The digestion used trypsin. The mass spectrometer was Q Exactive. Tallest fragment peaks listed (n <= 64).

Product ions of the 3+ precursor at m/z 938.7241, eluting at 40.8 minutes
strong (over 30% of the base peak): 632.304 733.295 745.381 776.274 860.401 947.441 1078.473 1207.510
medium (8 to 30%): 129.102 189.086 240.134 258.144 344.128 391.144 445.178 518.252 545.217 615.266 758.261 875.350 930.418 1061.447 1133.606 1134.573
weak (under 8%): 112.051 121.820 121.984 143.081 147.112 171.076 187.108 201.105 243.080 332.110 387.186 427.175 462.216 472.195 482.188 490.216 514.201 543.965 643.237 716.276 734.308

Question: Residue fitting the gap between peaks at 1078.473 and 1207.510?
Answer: Between the peaks lies a gap of 129.037, matching glutamate (E), for which the residue mass is 129.043.

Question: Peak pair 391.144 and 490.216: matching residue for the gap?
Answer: For a gap of 99.072, the match is valine (V), with residue mass 99.068.

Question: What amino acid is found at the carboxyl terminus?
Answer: Residue: lysine (K).

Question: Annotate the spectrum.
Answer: 147.112 y1, 518.252 y4, 632.304 y5, 745.381 y6, 860.401 y7, 947.441 y8, 1078.473 y9, 1207.510 y10, 189.086 b2, 391.144 b4, 490.216 b5, 733.295 b7, 129.102 y1-H2O, 258.144 y2-H2O, 387.186 y3-NH3, 615.266 y5-NH3, 930.418 y8-NH3, 1061.447 y9-NH3, 171.076 b2-H2O, 472.195 b5-H2O, 716.276 b7-NH3, 462.216 a5, 332.110 internal SED, 344.128 internal PMD

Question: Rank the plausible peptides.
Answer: STSDVNEPMDTSEDVEMSDINNQEK
Estimated probability: 99%
Runners-up: none in contention

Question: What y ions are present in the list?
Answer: y1, y4, y5, y6, y7, y8, y9 and y10.